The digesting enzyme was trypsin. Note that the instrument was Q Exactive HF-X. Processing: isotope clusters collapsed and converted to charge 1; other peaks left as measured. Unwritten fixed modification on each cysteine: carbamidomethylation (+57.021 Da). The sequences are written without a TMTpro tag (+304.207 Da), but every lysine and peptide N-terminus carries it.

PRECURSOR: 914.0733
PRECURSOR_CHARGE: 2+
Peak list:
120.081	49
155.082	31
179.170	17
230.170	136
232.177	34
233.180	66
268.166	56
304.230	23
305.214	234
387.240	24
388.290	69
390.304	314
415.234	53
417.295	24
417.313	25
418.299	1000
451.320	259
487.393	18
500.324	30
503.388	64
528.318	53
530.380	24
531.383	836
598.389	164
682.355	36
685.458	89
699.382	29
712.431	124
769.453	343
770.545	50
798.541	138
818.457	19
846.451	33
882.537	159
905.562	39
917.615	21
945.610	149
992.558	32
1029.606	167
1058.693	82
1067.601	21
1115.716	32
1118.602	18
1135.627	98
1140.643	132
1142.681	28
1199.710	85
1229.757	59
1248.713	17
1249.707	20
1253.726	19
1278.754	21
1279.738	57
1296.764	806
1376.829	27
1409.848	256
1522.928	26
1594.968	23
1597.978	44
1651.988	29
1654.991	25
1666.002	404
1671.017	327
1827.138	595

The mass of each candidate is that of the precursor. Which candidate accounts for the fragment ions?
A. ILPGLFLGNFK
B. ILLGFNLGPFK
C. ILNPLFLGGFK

The answer is A.

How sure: secure
Fragment ions: {"y1+": 451.320, "y2+": 598.389, "y3+": 712.431, "y4+": 769.453, "y5+": 882.537, "y6+": 1029.606, "y7+": 1142.681, "y8+": 1199.710, "y9+": 1296.764, "y10+": 1409.848, "b1+": 418.299, "b2+": 531.383, "b4+": 685.458, "b5+": 798.541, "b6+": 945.610, "b7+": 1058.693, "b8+": 1115.716, "b9+": 1229.757, "b10+": 1376.829, "y9-NH3+": 1279.738, "a1+": 390.304, "a2+": 503.388, "a5+": 770.545, "a6+": 917.615, "p-NH3++": 905.562, "p+": 1827.138, "int. PG": 155.082, "int. LPG": 268.166, "int. PGLF": 415.234, "int. PGLFL": 528.318, "imm F": 120.081, "whole tag": 305.214}